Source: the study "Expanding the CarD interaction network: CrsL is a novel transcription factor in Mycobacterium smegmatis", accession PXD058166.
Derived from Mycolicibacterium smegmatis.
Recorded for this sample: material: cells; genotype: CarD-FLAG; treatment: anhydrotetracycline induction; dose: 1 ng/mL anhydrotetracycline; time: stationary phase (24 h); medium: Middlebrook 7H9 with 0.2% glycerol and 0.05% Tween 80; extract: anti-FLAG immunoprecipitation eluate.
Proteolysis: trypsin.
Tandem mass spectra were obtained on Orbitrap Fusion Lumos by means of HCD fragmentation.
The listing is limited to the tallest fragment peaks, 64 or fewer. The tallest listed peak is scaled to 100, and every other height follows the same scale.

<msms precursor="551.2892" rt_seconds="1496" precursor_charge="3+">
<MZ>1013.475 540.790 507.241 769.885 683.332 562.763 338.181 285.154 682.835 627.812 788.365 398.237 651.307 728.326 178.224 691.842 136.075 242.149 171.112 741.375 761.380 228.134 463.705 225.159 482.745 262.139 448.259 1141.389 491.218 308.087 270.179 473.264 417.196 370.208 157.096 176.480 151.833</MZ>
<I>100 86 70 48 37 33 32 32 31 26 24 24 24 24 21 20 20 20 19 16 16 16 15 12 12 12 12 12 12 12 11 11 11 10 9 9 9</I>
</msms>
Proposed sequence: IGVQLQPQHSPEYR, probability 99%
Molecular formula: C73H114N22O22
Calculated monoisotopic mass: 1650.8478 Da
Precursor mass error: -1.2 ppm
Bonds covered: 8 of 13
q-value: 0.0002
Source protein: Coenzyme F420-dependent N5 N10-methylene tetrahydromethanopterin reductase-like protein (MSMEI_6722, I7FVZ5)
Protein positions: 7-20
Order taken from the database: L5-Q6, P7-Q8, S10-E12, Y13-R14
Explained peaks: 136.075 -> Imm-Y | 157.096 -> internal GV | 171.112 -> b2 | 228.134 -> internal VQ | 242.149 -> internal QL | 270.179 -> b3 | 285.154 -> internal GVQ | 338.181 -> y2 | 370.208 -> internal QLQ | 398.237 -> b4 | 507.241 -> y8++ | 627.812 -> y10++ | 651.307 -> y5 | 682.835 -> y11-H2O++ | 683.332 -> y11-NH3++ | 691.842 -> y11++ | 741.375 -> y12++ | 769.885 -> y13++ | 788.365 -> y6 | 1013.475 -> y8